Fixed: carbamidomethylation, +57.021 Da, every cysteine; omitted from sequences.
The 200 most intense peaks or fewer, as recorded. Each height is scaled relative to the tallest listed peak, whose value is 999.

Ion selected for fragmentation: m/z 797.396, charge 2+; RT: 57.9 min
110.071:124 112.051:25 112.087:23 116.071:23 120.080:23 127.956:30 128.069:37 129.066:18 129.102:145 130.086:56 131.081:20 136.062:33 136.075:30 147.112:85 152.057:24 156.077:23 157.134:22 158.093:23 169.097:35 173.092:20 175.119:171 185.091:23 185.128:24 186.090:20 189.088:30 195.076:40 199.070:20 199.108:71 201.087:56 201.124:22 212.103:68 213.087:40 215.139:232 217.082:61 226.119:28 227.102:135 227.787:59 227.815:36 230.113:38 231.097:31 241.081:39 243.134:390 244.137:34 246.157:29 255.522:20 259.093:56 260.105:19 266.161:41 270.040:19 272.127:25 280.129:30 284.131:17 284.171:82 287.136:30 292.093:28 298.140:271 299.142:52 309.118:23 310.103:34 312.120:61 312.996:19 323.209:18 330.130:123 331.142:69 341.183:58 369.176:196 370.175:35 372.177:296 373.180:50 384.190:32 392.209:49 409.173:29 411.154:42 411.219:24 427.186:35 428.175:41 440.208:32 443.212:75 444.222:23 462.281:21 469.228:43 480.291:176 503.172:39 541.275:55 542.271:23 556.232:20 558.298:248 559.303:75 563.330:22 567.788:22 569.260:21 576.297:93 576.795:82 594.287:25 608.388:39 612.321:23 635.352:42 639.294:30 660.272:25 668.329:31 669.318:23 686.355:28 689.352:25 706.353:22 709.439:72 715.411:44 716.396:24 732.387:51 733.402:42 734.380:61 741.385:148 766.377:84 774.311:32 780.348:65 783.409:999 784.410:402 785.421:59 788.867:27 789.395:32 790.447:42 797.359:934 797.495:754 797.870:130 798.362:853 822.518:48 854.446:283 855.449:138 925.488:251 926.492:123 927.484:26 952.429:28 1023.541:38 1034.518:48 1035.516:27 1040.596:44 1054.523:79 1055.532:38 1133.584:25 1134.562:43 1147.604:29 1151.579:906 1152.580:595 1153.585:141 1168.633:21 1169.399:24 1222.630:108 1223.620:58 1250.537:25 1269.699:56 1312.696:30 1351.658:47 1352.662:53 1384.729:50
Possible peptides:
* IEEAPEAAPQPSQAR, 99%
Molecular formula: C67H108N20O25
Intensity explained: 54%
Backbone bonds with an ion: 11 of 14
Protein: SWI/SNF-related matrix-associated actin-dependent regulator of chromatin subfamily A containing DEAD/H box 1 (Smarcad1, Q04692)
Position in protein: 17-31
Protein's organism: Mus musculus
Observed mass: 1592.777 Da
Residues whose order the peaks leave open: I1-E2, P11-Q13
Fragment annotation: 783.409: y7 | 1151.579: y11 | 1152.580: y11 iso1 | 784.410: y7 iso1 | 243.134: b2 | 372.177: b3 | 854.446: y8 | 298.140: int(EAP) | 925.488: y9 | 558.298: y5 | 215.139: a2 | 369.176: int(APEA) | 175.119: y1 | 1153.585: y11 iso2 | 855.449: y8 iso1 | 227.102: int(PE) | 330.130: int(EEA) | 926.492: y9 iso1 | 1222.630: y12 | 576.297: y11 2+ | 766.377: y7-NH3 | 576.795: y11 2+ iso1 | 1054.523: y10 | 443.212: b4 | 559.303: y5 iso1 | 199.108: int(PE-CO) | 312.120: int(EEA-H2O) | 201.087: int(EA) | 259.093: int(EE) | 541.275: y5-NH3 | 1352.662: y13 iso1 | 299.142: int(EAP) iso1 | 373.180: b3 iso1 | 392.209: y7 2+ | 1351.658: y13 | 1134.562: y11-NH3 | 241.081: int(EE-H2O) | 1055.532: y10 iso1 | 169.097: int(AP) | 244.137: b2 iso1 | 384.190: int(PSQA) | 231.097: int(EE-CO) | 280.129: int(EAP-H2O) | 287.136: int(SQA) | 246.157: y2 | 686.355: y6 | 226.119: int(PQ) | 594.287: int(PEAAPQ) | 158.093: y1-NH3 | 669.318: b6 | 444.222: y4-NH3 | 185.091: int(PS) | 112.087: imm. R-NH3 | 567.788: y11-NH3 2+ | 173.092: int(EA-CO)

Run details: The biological material was derived from Mus musculus. Digestion was done with trypsin. Which instrument and fragmentation? Orbitrap Exploris 480 and HCD.